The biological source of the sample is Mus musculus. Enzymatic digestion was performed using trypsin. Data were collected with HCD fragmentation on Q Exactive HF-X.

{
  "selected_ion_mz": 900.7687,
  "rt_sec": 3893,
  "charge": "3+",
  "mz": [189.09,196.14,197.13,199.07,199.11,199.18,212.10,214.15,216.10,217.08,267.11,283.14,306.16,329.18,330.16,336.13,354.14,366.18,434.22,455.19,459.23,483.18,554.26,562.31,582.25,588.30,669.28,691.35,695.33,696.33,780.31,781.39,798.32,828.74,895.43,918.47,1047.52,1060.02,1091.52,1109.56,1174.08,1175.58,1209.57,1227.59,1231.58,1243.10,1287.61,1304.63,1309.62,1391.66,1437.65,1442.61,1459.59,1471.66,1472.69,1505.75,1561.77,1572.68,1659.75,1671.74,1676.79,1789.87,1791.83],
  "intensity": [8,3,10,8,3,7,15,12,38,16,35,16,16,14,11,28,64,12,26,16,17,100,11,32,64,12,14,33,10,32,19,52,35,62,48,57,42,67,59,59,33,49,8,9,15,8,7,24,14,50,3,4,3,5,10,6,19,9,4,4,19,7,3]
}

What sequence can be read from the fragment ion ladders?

Neutral mass 2699.284 Da (precursor m/z 900.7687, 3+).

y-ion ladder, read starting at the C-terminus, from H2O plus a proton (19.018):
y2 306.16: +287.14 = a mass that would fit M + R, or T + W
y3 434.22: +128.06 = Q
y4 562.31: +128.09 = K
y5 691.35: +129.04 = E
y7 918.47: +227.12 = a mass that would fit A + R, or L/I + N, or Q + V
y8 1047.52: +129.05 = E
y9 1175.58: +128.06 = Q
y10 1304.63: +129.05 = E
y11 1391.66: +87.03 = S
y13 1561.77: +170.11 = a mass that would fit A + V, or G + L/I
y14 1676.79: +115.02 = D
y15 1789.87: +113.08 = L/I
Delta (MH+ - last y): 910.42 = unidentified residues

From the N-terminus, the b series, with one proton (1.007) as its origin:
b2 217.08: +216.07 = a mass that would fit D + T, or E + S
b3 354.14: +137.06 = H
b4 483.18: +129.04 = E
b5 582.25: +99.07 = V
b6 669.28: +87.03 = S
b7 798.32: +129.04 = E
b 1309.62: +511.30 = unidentified residues

Given the precursor mass, the b ion at 798.32 and the y ion at 1789.87 break bonds that are 113.11 apart: L/I

Reading, N- to C-terminus: [216.07]HEVSELLD[170.11]SEQE[227.12]EKQ[287.14] (unresolved stretches are given as masses). I and L are not distinguished.

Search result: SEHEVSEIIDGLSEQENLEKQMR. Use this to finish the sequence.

216.07 Da is SE, whose residues add up to 216.075.
170.11 Da is GL, whose residues add up to 170.106.
227.12 Da is NL, whose residues add up to 227.127.
287.14 Da is MR, whose residues add up to 287.142.
The whole peptide comes to 2699.271 Da, against 2699.284 measured.

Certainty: 0.99
Interpreted peaks: 306.16 (y2); 434.22 (y3); 562.31 (y4); 691.35 (y5); 918.47 (y7); 1047.52 (y8); 1175.58 (y9); 588.30 (y9 2+); 1304.63 (y10); 1391.66 (y11); 696.33 (y11 2+); 1561.77 (y13); 781.39 (y13 2+); 1676.79 (y14); 1789.87 (y15); 895.43 (y15 2+); 1060.02 (y18 2+); 1109.56 (y19 2+); 1174.08 (y20 2+); 828.74 (y21 3+); 217.08 (b2); 354.14 (b3); 483.18 (b4); 582.25 (b5); 669.28 (b6); 798.32 (b7); 1309.62 (b12); 1287.61 (y10-NH3); 1659.75 (y14-NH3); 199.07 (b2-H2O); 336.13 (b3-H2O); 780.31 (b7-H2O); 189.09 (a2); 455.19 (a4); 554.26 (a5); 267.11 (int EH); 330.16 (int SEI); 366.18 (int HEV)